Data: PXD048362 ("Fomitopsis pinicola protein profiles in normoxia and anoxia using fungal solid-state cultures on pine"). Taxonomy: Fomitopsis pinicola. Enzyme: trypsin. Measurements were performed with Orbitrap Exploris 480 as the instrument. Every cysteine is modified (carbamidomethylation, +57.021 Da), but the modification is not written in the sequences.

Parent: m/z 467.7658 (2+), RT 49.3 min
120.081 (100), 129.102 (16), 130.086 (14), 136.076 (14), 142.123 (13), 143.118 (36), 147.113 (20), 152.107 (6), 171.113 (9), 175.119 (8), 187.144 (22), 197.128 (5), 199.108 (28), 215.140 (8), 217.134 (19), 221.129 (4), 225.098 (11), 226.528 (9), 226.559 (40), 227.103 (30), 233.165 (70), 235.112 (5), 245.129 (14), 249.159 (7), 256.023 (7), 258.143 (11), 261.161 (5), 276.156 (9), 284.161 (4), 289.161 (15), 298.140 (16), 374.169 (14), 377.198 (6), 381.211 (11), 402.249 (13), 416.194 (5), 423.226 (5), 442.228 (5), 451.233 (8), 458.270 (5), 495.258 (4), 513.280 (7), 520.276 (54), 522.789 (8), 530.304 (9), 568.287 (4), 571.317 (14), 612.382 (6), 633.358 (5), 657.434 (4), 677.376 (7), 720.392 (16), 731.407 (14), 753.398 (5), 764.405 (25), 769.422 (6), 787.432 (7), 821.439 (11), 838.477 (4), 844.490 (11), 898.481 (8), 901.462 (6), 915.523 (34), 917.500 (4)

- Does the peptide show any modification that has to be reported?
  No.

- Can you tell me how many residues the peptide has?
  Residue count: 8.

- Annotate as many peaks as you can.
  147.11 (y1 +K), 276.16 (y2 +E), 423.23 (y3 +F), 520.28 (y4 +P), 633.36 (y5 +L), 720.39 (y6 +S), 821.44 (y7 +T), 215.14 (b2 +LT), 129.10 (y1-H2O), 130.09 (y1-NH3), 258.14 (y2-H2O), 197.13 (b2-H2O), 284.16 (b3-H2O), 187.14 (a2), 374.17 (int(PFE)), 120.08 (immonium F)

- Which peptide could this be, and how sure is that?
  LTSLPFEK, probability 0.99

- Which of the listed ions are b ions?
  b2.

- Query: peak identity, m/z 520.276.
  That peak, m/z 520.276, is y4: the last 4 residues (PFEK), charge 1+.

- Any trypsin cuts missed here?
  No site was missed.